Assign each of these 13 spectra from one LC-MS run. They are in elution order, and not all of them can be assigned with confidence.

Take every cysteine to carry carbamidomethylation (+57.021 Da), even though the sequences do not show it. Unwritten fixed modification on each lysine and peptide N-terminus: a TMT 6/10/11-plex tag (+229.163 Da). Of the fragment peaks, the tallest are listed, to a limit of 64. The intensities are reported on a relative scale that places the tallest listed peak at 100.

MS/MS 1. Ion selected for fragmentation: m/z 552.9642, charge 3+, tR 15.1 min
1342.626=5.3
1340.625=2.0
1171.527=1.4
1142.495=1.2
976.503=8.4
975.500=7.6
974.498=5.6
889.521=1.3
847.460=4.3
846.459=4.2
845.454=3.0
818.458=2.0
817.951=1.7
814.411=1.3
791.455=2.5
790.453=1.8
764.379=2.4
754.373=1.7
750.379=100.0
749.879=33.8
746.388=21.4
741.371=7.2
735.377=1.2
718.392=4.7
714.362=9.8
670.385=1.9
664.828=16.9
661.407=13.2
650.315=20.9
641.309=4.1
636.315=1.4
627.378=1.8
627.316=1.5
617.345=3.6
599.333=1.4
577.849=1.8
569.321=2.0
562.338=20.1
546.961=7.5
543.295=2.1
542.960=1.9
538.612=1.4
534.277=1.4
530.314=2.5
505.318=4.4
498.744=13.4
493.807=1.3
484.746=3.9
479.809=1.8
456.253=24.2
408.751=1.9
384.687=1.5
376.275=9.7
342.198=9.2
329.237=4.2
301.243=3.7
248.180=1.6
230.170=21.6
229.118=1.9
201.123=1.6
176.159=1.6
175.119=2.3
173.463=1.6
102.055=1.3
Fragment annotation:
mz,ion
456.253,y6++
230.170,cleaved tag
746.388,b6+
562.338,y3+
664.828,y11++
661.407,y4+
376.275,y1+
546.961,parent-H2O+++
718.392,a6+
505.318,y2+
329.237,b1+
301.243,a1+
617.345,b5+
845.454,b7+
530.314,b4+
627.316,y10-H2O++
636.315,y10++
599.333,b5-H2O+
102.055,imm(E)
Candidate: VGGSSEVEVGEK with a sodium ion in place of a proton (+21.982 Da) (unlocalised) (prob. 0.90)
Taxon: Chaetomium thermophilum

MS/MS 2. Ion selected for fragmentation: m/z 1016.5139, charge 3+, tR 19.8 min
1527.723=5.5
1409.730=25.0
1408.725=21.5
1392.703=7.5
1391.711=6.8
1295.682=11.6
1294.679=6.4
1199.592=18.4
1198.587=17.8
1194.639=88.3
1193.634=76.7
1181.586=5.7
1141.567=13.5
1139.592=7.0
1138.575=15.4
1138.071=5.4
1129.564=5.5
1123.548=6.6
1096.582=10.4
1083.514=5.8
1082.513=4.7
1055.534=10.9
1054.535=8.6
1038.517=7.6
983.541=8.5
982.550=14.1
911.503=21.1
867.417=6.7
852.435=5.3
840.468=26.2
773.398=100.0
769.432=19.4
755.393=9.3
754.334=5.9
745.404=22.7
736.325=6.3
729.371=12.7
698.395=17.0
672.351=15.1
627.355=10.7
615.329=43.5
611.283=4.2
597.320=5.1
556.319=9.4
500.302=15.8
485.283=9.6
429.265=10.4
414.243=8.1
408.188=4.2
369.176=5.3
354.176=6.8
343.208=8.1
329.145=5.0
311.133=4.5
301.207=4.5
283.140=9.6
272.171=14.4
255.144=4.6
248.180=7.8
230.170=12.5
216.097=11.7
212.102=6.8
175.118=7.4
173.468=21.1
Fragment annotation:
mz,ion
773.398,b7+
1194.639,y14+ iso1
1193.634,y14+
615.329,b5+
840.468,y10+
1409.730,y16+ iso1
745.404,a7+
1408.725,y16+
911.503,y11+
769.432,y9+
1199.592,b12+ iso1
1198.587,b12+
698.395,y8+
500.302,b4+
672.351,b6+
272.171,y2+
1141.567,b11+
230.170,cleaved tag
216.097,internal NT
1055.534,b10+ iso1
627.355,y7+
429.265,b3+
1096.582,y13+
485.283,y5+
283.140,internal PNA
556.319,y6+
755.393,b7-H2O+
1054.535,b10+
343.208,y3+
414.243,y4+
1392.703,y16-NH3+ iso1
175.118,y1+
354.176,internal PNAA
1391.711,y16-NH3+
212.102,internal PN
1123.548,b11-H2O+
1294.679,y15+
1129.564,y26-NH3++
1138.071,y26++
369.176,internal PPSS
852.435,b8-H2O+
597.320,y14++
329.145,internal PSSG
255.144,y2-NH3+
301.207,b1+
Candidate: AGAAN[+0.9840]GTPPSSGPSSGINTPNAAAAAAAAAAPR (prob. 0.99)
Calculated monoisotopic mass: 3046.5271 Da
Intensity explained: 83%
Cleavages seen: 24 of 32
Taxon: Chaetomium thermophilum

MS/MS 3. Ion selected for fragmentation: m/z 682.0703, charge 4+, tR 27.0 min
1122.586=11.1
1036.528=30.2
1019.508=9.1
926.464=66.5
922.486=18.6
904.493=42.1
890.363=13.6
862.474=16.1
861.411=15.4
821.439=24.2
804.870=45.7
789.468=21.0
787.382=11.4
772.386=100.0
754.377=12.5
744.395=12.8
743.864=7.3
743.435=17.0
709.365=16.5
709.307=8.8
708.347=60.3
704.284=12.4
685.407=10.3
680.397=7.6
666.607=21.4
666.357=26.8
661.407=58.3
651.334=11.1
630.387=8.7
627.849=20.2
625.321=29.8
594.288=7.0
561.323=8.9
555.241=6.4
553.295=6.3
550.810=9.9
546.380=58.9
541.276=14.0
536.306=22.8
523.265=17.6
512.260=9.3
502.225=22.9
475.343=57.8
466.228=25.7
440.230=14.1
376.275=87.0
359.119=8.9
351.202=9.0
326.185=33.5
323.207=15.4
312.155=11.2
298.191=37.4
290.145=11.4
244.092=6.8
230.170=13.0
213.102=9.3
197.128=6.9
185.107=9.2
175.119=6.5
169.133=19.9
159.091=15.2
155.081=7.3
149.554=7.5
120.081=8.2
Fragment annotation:
mz,ion
804.870,b12++
502.225,y4+
861.411,b13++
159.091,imm(W)
890.363,y7+
230.170,cleaved tag
704.284,y6+
290.145,y2+
685.407,b4+
175.119,y1+
553.295,b8++
Candidate: VQEVPHEGPMCDLLWSDPDDR as its M+1 isotope (prob. 0.85)
Calculated monoisotopic mass: 2723.2522 Da
Intensity explained: 13%
Cleavages seen: 9 of 20
Taxon: Chaetomium thermophilum

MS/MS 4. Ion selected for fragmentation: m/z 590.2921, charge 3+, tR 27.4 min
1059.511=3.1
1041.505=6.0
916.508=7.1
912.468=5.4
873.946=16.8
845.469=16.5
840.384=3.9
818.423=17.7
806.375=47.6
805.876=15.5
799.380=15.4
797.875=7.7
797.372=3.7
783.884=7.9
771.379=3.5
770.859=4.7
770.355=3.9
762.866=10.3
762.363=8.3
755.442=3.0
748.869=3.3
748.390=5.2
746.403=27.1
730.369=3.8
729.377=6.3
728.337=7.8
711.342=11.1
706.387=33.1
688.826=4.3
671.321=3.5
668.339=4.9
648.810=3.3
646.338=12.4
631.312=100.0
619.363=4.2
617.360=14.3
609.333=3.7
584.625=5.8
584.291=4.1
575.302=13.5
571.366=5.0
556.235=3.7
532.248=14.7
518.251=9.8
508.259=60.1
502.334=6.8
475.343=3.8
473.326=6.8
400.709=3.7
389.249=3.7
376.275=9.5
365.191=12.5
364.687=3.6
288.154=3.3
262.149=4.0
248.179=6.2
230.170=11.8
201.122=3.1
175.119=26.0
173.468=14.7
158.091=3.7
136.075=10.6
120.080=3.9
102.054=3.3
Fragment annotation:
mz,ion
631.312,y11++
508.259,b2+
706.387,y6+
175.119,y1+
799.380,b5+
230.170,cleaved tag
136.075,imm(Y)
728.337,b4+
584.625,parent-H2O+++ iso1
912.468,b6+
688.826,y12++
584.291,parent-H2O+++
840.384,y7-NH3+
609.333,y5+
158.091,y1-NH3+
671.321,b3+
201.122,internal IS
Candidate: YDYGALEPYISAR + a sodium ion in place of a proton (+21.982 Da) (site open) (prob. 0.90)
Taxon: Chaetomium thermophilum

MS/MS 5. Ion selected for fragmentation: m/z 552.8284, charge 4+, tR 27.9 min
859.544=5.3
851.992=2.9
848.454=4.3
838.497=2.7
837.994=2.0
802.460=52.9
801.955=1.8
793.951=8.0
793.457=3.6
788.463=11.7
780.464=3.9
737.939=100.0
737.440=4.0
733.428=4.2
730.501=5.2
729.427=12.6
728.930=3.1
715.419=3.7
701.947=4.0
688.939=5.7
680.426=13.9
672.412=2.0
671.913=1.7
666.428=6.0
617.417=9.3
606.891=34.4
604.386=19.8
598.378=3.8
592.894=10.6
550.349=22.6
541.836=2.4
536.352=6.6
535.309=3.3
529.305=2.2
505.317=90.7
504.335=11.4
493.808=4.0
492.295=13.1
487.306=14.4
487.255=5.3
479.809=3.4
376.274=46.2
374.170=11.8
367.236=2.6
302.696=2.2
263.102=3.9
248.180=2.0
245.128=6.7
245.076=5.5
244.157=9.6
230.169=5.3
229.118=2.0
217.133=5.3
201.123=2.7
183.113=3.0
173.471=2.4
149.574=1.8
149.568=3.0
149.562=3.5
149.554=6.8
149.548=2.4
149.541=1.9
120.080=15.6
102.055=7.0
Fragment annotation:
mz,ion
737.939,b10++
505.317,y2+
802.460,b11++
376.274,y1+
606.891,b8++
550.349,b7++
604.386,y3+
120.080,imm(F)
487.306,y2-H2O+
680.426,b9++
492.295,b10+++
729.427,b10-NH3++
244.157,y2-H2O++
793.951,b11-NH3++
102.055,imm(E)
245.128,internal PF
245.076,internal DE
230.169,cleaved tag
217.133,internal PF-CO
848.454,y5+
733.428,y4+
493.808,b6++
263.102,internal FD
598.378,b8-NH3++
715.419,y4-H2O+
793.457,b11-H2O++
535.309,b11+++
728.930,b10-H2O++
183.113,internal SI-H2O
851.992,b12++
201.123,internal SI
367.236,b7+++
541.836,b7-NH3++
302.696,y3++
672.412,b9-NH3++ iso1
229.118,internal EV
671.913,b9-NH3++
Candidate: RRPFSILLFDEVEK as its M+1 isotope (prob. 0.99)
Calculated monoisotopic mass: 2206.2880 Da
Intensity explained: 80%
Cleavages seen: 8 of 13
Taxon: Chaetomium thermophilum

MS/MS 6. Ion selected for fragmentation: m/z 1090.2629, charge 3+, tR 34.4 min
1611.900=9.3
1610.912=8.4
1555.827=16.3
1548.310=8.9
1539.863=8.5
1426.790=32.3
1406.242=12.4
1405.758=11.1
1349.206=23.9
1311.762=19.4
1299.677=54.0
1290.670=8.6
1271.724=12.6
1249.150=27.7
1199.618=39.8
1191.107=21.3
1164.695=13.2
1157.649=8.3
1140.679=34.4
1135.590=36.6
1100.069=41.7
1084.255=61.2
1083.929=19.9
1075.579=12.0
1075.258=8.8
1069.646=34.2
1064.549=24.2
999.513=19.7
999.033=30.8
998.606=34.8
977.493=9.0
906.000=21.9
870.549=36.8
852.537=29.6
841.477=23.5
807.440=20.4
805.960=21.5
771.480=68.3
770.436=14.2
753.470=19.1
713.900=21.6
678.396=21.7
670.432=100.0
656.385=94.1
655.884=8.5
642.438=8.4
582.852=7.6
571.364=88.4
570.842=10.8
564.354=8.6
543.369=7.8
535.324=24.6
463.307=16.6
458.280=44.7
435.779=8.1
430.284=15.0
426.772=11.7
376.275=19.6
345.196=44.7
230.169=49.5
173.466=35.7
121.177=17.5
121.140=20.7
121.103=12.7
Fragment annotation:
mz,ion
670.432,b4+
656.385,y7++
571.364,b3+
771.480,b5+
1084.255,parent-NH3+++
1299.677,y20++
230.169,cleaved tag
345.196,b1+
458.280,b2+
1100.069,y16++
1199.618,y18++
870.549,b6+
1135.590,y17++
998.606,b7+
1140.679,b9+
1069.646,b8+
1426.790,y8+
999.033,y14++
852.537,b6-H2O+
1249.150,y19++
1064.549,y15++
1349.206,y21++
841.477,y11++
906.000,y12++
678.396,y4+
713.900,y8++
805.960,y10++
1191.107,y18-NH3++
807.440,y5+
1083.929,parent-H2O+++
376.275,y1+
1311.762,y7+
753.470,b5-H2O+
463.307,y2+
430.284,a2+
770.436,y9++
1164.695,y6+
1271.724,b10+
1405.758,y22++
564.354,y3+
1290.670,y20-H2O++
1539.863,y9+
1610.912,y10+
642.438,a4+
543.369,a3+
582.852,y6++
Candidate: DLLVTVQAAMGEEAAIDFKENTSK as its M+1 isotope (prob. 0.99)
Calculated monoisotopic mass: 3266.7677 Da
Intensity explained: 85%
Cleavages seen: 22 of 23
Taxon: Chaetomium thermophilum

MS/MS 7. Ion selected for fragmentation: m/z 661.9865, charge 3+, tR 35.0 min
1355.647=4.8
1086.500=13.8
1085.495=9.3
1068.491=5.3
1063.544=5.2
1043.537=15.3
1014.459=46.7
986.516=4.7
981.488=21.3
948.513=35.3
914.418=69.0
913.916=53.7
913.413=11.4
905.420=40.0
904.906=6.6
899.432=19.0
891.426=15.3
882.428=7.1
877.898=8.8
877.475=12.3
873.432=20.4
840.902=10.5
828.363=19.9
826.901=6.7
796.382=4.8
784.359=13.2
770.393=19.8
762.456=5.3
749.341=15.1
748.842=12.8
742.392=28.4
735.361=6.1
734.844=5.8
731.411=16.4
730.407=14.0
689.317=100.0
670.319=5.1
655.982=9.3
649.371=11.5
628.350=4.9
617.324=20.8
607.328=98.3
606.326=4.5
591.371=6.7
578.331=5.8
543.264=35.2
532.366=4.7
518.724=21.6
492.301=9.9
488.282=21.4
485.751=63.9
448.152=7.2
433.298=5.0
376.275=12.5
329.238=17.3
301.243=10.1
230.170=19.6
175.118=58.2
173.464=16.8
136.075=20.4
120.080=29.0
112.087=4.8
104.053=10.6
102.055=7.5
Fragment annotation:
mz,ion
689.317,y11++
607.328,b3+
175.118,y1+
948.513,y8+
543.264,y9++
120.080,imm(F)
742.392,a4+
488.282,y4+
617.324,y5+
136.075,imm(Y)
828.363,y13++
770.393,b4+
230.170,cleaved tag
899.432,b5+
329.238,b1+
730.407,y6+
877.475,y7+
301.243,a1+
492.301,b2+
655.982,parent-H2O+++
102.055,imm(E)
1068.491,y9-NH3+
112.087,imm(R-NH3)
Candidate: VYDYEDAFIEALER + a sodium ion in place of a proton (+21.982 Da) (site open) (prob. 0.90)
Taxon: Chaetomium thermophilum

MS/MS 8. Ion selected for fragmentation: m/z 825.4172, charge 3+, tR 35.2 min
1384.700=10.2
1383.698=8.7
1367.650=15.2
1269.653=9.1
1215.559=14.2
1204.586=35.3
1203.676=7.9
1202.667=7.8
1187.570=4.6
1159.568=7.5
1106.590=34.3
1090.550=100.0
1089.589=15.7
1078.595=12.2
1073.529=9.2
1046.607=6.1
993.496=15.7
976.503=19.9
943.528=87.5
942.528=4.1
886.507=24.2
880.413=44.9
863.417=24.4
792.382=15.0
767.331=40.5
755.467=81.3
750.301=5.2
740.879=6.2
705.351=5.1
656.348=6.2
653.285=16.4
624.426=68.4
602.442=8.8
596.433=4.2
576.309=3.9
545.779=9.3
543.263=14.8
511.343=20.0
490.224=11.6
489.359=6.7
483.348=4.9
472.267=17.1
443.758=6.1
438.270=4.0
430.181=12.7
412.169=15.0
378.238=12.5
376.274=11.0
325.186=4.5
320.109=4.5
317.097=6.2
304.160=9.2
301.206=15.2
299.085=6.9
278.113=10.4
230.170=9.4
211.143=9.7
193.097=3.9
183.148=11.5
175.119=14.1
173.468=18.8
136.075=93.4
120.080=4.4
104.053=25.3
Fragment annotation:
mz,ion
1090.550,y9+
136.075,imm(Y)
943.528,b7+
755.467,b5+
624.426,b4+
880.413,y7+
767.331,y6+
1204.586,y10+
1106.590,b8+
104.053,imm(M)
886.507,b6+
511.343,b3+
653.285,y5+
993.496,y8+
301.206,b1+
1367.650,y11+
175.119,y1+
1078.595,a8+
490.224,y4+
183.148,internal PI-CO
278.113,internal YN
1384.700,b10+ iso1
211.143,internal PI
230.170,cleaved tag
545.779,y9++
1073.529,y9-NH3+
304.160,y2+
1269.653,b9+
1383.698,b10+
750.301,y6-NH3+
483.348,a3+
1187.570,y10-NH3+
325.186,internal NPL
320.109,internal MMG
596.433,a4+
438.270,internal NPLL
Candidate: APILMMGYYNPLLNYGEER as its M+1 isotope (prob. 0.99)
Calculated monoisotopic mass: 2472.2384 Da
Intensity explained: 75%
Cleavages seen: 16 of 18
Taxon: Chaetomium thermophilum

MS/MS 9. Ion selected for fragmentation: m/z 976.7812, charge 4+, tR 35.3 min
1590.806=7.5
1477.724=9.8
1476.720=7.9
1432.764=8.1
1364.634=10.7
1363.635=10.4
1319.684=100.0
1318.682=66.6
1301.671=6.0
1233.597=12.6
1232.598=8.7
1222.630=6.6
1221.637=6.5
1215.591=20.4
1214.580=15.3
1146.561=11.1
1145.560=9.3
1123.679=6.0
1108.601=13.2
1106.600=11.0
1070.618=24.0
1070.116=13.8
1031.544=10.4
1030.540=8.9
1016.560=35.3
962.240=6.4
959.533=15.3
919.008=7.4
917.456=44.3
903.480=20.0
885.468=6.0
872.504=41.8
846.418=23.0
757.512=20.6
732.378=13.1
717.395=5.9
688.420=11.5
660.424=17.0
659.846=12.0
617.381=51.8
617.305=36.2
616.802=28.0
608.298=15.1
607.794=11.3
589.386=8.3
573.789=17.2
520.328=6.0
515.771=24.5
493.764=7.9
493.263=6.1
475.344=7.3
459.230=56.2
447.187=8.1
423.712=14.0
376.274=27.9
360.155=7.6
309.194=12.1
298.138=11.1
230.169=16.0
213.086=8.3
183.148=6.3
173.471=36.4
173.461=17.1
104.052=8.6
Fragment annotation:
mz,ion
617.381,y4+
1016.560,b7+
376.274,y1+
1070.618,b15++ iso1
903.480,b6+
230.169,cleaved tag
1070.116,b15++
309.194,y4++
688.420,y5+
104.052,imm(M)
520.328,y3+
885.468,b6-H2O+
Candidate: QEVVSMIPPLLMDVKPGMTVLDMCAAPGSK as its M+2 isotope (prob. 0.60)

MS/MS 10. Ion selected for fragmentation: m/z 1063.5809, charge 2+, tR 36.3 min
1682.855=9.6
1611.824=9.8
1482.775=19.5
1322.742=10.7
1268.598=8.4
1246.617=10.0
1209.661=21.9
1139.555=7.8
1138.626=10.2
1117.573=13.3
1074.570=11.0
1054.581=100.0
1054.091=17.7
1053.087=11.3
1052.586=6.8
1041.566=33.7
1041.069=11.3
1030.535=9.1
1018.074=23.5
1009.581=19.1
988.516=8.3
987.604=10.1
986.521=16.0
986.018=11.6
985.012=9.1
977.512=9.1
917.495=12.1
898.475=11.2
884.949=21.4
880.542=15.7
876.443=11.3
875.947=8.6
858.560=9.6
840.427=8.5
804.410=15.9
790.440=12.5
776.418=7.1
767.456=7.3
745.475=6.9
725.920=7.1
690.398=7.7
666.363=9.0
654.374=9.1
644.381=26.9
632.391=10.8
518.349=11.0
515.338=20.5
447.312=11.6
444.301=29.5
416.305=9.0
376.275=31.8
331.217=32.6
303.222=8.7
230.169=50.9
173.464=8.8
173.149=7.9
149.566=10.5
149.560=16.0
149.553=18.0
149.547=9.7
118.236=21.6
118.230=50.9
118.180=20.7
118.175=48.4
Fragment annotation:
mz,ion
1054.581,parent-H2O++
230.169,cleaved tag
331.217,b1+
376.275,y1+
444.301,b2+
644.381,b4+
1209.661,y9+
515.338,b3+
1482.775,y11+
1009.581,y7+
804.410,b5+
1117.573,b8+
917.495,b6+
447.312,y2+
898.475,y14++
518.349,y3+
632.391,y4+
1322.742,y10+
1138.626,y8+
1611.824,y12+
1682.855,y13+
858.560,y6+
416.305,a2+
303.222,a1+
1268.598,b9+
776.418,a5+
745.475,y5+
Candidate: TIAECLAEELINAAK plus a sodium ion in place of a proton (+21.982 Da), site not determined (prob. 0.90)
Taxon: Chaetomium thermophilum

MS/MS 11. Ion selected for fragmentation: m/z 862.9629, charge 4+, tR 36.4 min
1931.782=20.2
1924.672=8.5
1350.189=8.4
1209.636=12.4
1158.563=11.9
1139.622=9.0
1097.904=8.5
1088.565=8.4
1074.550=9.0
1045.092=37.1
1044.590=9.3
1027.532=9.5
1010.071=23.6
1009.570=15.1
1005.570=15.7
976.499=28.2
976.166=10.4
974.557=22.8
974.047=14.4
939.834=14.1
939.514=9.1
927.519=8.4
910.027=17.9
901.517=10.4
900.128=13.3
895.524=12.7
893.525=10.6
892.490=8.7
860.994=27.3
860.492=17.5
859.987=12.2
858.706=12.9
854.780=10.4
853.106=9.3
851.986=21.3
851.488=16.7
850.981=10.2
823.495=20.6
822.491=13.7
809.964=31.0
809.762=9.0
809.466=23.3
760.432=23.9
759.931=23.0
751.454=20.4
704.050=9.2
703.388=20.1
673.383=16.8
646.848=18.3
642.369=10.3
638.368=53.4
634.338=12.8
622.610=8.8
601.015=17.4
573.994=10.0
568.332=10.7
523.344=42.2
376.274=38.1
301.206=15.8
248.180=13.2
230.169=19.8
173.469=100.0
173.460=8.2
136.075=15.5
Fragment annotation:
mz,ion
638.368,y3+
523.344,y2+
376.274,y1+
809.964,b11++ iso1
860.994,b12++ iso2
760.432,b10++ iso1
809.466,b11++
759.931,b10++
851.986,b12-H2O++ iso2
751.454,y4+
703.388,b9++
230.169,cleaved tag
646.848,b8++
860.492,b12++ iso1
851.488,b12-H2O++ iso1
301.206,b1+
822.491,y5+
858.706,parent-NH3++++
634.338,b4+
859.987,b12++
893.525,y6+
850.981,b12-H2O++
1044.590,b16++
Candidate: AAFDEGKDLLVTVQAAMGEEAAIDFK plus a sodium ion in place of a proton (+21.982 Da), site not determined (prob. 0.90)
Taxon: Chaetomium thermophilum

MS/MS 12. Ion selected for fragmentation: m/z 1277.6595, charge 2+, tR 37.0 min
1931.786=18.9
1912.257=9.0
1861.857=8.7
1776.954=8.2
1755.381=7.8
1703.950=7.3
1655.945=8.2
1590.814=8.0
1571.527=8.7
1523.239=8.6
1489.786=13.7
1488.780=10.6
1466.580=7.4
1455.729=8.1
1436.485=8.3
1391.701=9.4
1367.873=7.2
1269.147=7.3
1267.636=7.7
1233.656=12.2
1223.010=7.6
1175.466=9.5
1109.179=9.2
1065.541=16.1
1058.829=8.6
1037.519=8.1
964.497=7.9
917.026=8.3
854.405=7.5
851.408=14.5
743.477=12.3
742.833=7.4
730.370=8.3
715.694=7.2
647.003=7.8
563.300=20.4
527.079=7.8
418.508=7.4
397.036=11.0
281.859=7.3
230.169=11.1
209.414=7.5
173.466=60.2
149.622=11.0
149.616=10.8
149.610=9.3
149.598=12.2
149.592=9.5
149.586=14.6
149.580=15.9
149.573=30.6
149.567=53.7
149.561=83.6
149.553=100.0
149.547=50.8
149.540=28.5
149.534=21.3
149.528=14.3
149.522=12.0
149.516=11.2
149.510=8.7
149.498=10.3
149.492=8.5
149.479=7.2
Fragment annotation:
mz,ion
563.300,b3+
1065.541,b8+
851.408,b6+
1489.786,y14+ iso1
743.477,y7+
1233.656,y11+
230.169,cleaved tag
1488.780,y14+
964.497,b7+
Candidate: AFDSNSITPGTPFMDILAASLR as its M+1 isotope (prob. 0.85)
Calculated monoisotopic mass: 2552.3148 Da
Intensity explained: 12%
Cleavages seen: 6 of 21
Taxon: Chaetomium thermophilum

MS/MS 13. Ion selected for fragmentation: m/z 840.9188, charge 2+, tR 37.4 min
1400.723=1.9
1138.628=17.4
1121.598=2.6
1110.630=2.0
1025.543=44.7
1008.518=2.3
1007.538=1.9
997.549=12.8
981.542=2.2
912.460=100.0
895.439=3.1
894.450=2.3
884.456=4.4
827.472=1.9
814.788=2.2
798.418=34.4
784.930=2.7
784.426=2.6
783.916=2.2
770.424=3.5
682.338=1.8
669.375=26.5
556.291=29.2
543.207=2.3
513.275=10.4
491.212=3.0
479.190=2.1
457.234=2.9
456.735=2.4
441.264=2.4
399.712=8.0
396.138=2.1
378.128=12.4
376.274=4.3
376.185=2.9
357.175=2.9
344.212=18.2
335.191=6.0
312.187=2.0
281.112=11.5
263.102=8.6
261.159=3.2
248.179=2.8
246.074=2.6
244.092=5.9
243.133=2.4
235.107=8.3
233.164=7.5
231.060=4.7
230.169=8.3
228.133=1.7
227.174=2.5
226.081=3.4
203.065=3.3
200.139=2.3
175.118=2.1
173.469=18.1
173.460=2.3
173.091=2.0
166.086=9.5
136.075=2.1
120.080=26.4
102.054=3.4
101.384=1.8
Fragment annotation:
mz,ion
912.460,b6+
1025.543,b7+
798.418,b5+
556.291,b3+
669.375,b4+
120.080,imm(F)
344.212,b1+
1138.628,b8+
997.549,a7+
378.128,y3-H2O+
281.112,y2+
166.086,y1+
263.102,y2-H2O+
230.169,cleaved tag
233.164,internal LF-CO
244.092,internal EN
231.060,internal DD
770.424,a5+
226.081,internal EN-H2O
102.054,imm(E)
203.065,internal DD-CO
261.159,internal LF
895.439,b6-NH3+
491.212,internal LFDD
357.175,internal LEN
376.185,internal LFD
1121.598,b8-NH3+
227.174,internal LL
441.264,b2+
243.133,internal LE
543.207,y4+
894.450,b6-H2O+
1008.518,b7-NH3+
200.139,internal NL-CO
396.138,y3+
1110.630,a8+
1400.723,b10+
1007.538,b7-H2O+
682.338,internal PDLENL
228.133,internal NL
Candidate: NPDLENLLFDDF (prob. 0.99)
Calculated monoisotopic mass: 1679.8246 Da
Intensity explained: 82%
Cleavages seen: 11 of 11
Taxon: Chaetomium thermophilum
Specificity: one end was not made by the enzyme

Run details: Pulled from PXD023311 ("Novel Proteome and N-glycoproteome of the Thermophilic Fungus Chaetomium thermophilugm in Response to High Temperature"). Source species: Thermochaetoides thermophila. The sample: strain: CGMCC 3.17990; material: mycelium; medium: CCM medium; time: 3 days growth; temperature: 30, 50 and 55 °C mixed in one TMT set; fraction: 4. Proteins were digested with trypsin. Fragmentation by HCD; spectra measured on Q Exactive Plus.